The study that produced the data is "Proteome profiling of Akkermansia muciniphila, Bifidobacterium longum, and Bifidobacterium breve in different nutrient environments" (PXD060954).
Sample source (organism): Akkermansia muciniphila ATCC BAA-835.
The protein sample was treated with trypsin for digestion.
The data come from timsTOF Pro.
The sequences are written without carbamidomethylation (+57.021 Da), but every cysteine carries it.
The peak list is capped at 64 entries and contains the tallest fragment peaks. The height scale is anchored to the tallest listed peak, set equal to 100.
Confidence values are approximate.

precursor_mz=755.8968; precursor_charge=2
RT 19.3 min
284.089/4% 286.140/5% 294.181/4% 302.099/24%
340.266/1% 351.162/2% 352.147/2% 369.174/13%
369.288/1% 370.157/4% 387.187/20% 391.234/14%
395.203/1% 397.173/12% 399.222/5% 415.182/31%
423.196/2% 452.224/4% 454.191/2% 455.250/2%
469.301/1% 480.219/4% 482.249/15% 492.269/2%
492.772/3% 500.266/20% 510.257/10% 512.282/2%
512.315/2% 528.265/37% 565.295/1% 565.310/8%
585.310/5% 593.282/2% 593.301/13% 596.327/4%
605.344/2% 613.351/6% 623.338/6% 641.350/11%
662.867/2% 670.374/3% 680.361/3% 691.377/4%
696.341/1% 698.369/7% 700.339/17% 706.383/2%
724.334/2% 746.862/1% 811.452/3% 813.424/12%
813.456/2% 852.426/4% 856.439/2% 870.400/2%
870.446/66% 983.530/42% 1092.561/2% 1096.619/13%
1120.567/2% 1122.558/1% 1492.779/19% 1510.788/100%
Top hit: EGDLILGIDGHPFK
Assignment confidence: almost certain, 99%
Modified residues: none | Chemical formula: C69H107N17O21 | Error: -2.4 ppm | Explained intensity: 77% | Source protein: PDZ domain-containing protein (Amuc_2107, B2UPN8) | Position in protein: 423-436 | Species: Akkermansia muciniphila | Measured neutral mass: 1509.779 Da
Matched peaks: {"294.181": "y2", "391.234": "y3", "585.310": "y5", "700.339": "y6", "813.424": "y7", "870.446": "y8", "983.530": "y9", "492.269": "y9++", "1096.619": "y10", "605.344": "y11++", "662.867": "y12++", "691.377": "y13++", "302.099": "b3", "415.182": "b4", "528.265": "b5", "641.350": "b6", "698.369": "b7", "811.452": "b8", "1120.567": "b11", "852.426": "y8-H2O", "284.089": "b3-H2O", "397.173": "b4-H2O", "510.257": "b5-H2O", "623.338": "b6-H2O", "680.361": "b7-H2O", "387.187": "a4", "613.351": "a6", "670.374": "a7", "1092.561": "a11", "1510.788": "precursor", "286.140": "int(GDL)", "399.222": "int(GDLI)", "423.196": "int(IDGH)"}